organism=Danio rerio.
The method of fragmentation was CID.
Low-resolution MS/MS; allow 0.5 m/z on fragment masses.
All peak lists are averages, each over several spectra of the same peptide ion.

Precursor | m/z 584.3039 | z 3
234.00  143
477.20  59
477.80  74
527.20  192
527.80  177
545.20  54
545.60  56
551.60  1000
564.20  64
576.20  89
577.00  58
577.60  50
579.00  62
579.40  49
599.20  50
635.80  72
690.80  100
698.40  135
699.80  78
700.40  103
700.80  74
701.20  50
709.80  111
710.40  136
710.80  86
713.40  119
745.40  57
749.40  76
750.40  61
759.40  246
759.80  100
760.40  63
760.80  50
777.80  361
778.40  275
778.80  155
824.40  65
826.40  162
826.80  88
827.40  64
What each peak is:
234.00 → y2 +SK
477.20 → y4 +NE
576.20 → y5 +V
713.40 → y6 +H
477.80 → y8++ +LQ
527.20 → y9++ +V
699.80 → y12++ +ETD
749.40 → y13++ +V
777.80 → y14++ +G
826.40 → y15++ +P
551.60 → y15+++
698.40 → b7
759.40 → b14++
824.40 → y7-NH3
690.80 → y12-H2O++
Putative peptide: VPGVETDVLQHVNESK
Certainty: 0.99
Mods: none
Chemical formula: C75H123N21O27
Theoretical neutral mass: 1749.8897 Da
Bonds covered: 10 of 15
Order not shown by the fragments: E5-D7, L9-Q10, N13-E14, S15-K16